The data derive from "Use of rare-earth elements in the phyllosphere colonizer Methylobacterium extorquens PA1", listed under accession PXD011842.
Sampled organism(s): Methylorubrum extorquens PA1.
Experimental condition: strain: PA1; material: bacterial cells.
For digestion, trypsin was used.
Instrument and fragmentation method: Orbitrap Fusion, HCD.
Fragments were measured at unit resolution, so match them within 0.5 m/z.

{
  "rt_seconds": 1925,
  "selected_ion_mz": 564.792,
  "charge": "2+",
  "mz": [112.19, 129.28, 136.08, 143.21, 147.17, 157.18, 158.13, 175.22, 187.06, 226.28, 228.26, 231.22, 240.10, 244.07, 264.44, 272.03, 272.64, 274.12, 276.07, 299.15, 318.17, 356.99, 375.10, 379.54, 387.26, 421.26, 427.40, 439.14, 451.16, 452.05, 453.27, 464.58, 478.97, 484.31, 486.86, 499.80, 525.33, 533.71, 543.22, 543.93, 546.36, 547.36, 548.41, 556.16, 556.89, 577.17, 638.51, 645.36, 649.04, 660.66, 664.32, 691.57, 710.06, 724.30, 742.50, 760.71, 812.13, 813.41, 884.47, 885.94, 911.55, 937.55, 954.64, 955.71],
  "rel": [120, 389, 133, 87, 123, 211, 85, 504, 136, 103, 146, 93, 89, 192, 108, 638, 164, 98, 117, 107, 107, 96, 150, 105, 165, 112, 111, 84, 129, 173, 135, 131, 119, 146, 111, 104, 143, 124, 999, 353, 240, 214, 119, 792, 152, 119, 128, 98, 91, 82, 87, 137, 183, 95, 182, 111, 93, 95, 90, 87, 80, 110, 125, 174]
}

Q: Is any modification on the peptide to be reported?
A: Yep: carbamylation on the N-terminus.

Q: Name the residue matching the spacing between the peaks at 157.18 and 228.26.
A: Taking the difference yields 71.08, in agreement with alanine (A), residue mass 71.04.

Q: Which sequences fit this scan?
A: [Carbamyl]-LAAATDRPDR, 0.85

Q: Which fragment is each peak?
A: 129.28 = a1, 157.18 = b1, 175.22 = y1, 228.26 = b2, 299.15 = b3, 387.26 = y3, 486.86 = y9²⁺, 525.33 = y4-H2O, 543.22 = y4, 556.16 = precursor-H2O²⁺, 742.50 = b7, 884.47 = y8-NH3, 937.55 = b9-NH3, 954.64 = b9

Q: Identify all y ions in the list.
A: y1, y3, y4 and y9.

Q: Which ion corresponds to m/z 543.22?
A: Peak at m/z 543.22, assigned y4: the last 4 residues (RPDR), charge 1+.

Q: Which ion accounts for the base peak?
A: The m/z 543.22 peak is y4, meaning the last 4 residues (RPDR), charge 1+.

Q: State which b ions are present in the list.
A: b1, b2, b3, b7 and b9.